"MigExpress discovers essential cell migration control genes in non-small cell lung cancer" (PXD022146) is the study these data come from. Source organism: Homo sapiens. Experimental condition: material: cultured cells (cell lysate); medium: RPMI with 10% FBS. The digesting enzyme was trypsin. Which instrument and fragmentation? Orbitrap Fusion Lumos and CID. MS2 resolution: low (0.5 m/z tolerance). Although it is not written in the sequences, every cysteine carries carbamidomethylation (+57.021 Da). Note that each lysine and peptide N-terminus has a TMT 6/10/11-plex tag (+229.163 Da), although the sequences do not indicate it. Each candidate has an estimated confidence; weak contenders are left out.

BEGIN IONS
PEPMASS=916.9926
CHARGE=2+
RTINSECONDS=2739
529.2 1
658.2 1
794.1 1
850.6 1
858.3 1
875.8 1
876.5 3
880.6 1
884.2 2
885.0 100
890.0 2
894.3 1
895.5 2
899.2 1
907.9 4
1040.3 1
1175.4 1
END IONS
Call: GLEESLGM(ox)VAQALNR (possible)
Precursor neutral mass: 1831.971 Da
Explained peaks:
p-H2O^2	907.9